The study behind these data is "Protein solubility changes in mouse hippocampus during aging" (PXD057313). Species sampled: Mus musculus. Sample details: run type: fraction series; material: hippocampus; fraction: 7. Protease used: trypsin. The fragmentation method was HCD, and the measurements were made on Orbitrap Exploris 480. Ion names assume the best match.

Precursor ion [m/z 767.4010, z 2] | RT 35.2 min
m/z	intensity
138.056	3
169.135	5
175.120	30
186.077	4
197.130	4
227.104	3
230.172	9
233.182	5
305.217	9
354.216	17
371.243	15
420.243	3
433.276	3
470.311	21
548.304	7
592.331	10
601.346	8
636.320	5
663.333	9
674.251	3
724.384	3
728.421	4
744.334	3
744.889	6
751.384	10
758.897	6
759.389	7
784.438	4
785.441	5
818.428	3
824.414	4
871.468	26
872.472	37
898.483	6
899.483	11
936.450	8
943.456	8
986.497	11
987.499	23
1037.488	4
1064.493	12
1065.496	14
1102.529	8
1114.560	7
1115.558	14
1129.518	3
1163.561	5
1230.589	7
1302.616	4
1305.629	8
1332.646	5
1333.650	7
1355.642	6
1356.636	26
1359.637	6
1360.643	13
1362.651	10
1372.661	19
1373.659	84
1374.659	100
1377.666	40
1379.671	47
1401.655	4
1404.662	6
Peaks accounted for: 175.120 -> y1 +R; 371.243 -> y3 +PV; 470.311 -> y4 +V; 784.438 -> y7 +GQE; 871.468 -> y8 +S; 986.497 -> y9 +D; 433.276 -> b1 +[TMTpro]-Q; 548.304 -> b2 +D; 663.333 -> b3 +D; 1064.493 -> b7; 1163.561 -> b8 +V; 354.216 -> y3-NH3; 305.217 -> whole tag; 1065.496 -> b7 13C
Match: [TMTpro]-QDDSGQEVPVR, probability 99%
Modified residues: a TMTpro tag on the N-terminus; Chemical formula: C57[13C]7H105N17[15N]2O24; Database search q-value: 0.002; Protein's organism: Mus musculus; Observed mass: 1532.787 Da; Order not fixed by the main ion series: G5-E7, P9-V10